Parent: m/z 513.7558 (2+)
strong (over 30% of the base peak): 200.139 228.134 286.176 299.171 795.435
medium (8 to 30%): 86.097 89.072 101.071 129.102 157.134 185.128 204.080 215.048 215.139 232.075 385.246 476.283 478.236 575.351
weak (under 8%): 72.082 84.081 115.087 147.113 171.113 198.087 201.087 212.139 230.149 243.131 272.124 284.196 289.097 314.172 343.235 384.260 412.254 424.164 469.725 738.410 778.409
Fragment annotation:
147.113  y1 +K
476.283  y4 +SNK
575.351  y5 +V
738.410  y6 +Y
795.435  y7 +G
478.236  y8++ +C[Carbamidomethyl]
232.075  b2 +AC[Carbamidomethyl]
289.097  b3 +G
129.102  y1-H2O
778.409  y7-NH3
469.725  y8-NH3++
204.080  a2
72.082  Imm-V
84.081  Imm-K-NH3
Leading candidate: AC[Carbamidomethyl]GYVSNKK
P(correct): 0.99
Runners-up: none in contention
Chemical formula: C43H71N13O14S; Precursor error: +0.6 ppm; Cleavages seen: 6 of 8; Stretches of unproven order: S6-K8

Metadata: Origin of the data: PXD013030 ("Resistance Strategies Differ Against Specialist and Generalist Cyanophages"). Proteins were cut into peptides with trypsin. MS2 spectra: HCD, acquired on Q Exactive.